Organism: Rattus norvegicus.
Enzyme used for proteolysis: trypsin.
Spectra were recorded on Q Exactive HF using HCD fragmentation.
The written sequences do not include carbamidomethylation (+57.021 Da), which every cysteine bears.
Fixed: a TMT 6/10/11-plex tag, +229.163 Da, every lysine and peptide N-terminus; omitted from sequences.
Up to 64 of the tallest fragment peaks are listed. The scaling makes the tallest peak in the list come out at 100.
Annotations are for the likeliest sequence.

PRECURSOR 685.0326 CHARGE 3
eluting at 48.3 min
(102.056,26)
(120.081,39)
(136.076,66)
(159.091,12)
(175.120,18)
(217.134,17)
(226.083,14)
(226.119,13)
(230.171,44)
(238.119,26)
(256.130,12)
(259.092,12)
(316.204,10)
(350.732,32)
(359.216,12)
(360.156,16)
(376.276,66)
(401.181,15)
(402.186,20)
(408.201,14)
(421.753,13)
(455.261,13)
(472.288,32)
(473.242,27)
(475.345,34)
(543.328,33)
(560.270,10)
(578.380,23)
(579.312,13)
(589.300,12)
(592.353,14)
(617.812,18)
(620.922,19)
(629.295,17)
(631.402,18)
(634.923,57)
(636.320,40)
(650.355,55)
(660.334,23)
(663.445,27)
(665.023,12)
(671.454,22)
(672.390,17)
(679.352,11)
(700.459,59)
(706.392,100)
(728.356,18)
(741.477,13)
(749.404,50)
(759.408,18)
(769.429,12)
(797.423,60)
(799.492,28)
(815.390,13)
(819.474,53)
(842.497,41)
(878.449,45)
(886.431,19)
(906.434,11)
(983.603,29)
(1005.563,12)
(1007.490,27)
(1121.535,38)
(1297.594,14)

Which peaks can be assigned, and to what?
706.392 (y6), 136.076 (imm Y), 819.474 (y7), 749.404 (b4), 878.449 (b5), 230.171 (whole tag), 636.320 (b3), 1121.535 (b7), 543.328 (y5), 472.288 (y4), 1007.490 (b6), 102.056 (imm E), 238.119 (internal APS-H2O), 175.120 (y1), 455.261 (y4-NH3), 359.216 (b1), 256.130 (internal APS), 679.352 (precursor-NH3 3+)

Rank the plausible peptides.
ENYLEENLLYAPSLR (confident)

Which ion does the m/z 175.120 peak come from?
The m/z 175.120 peak is y1, meaning the last residue (R), charge 1+.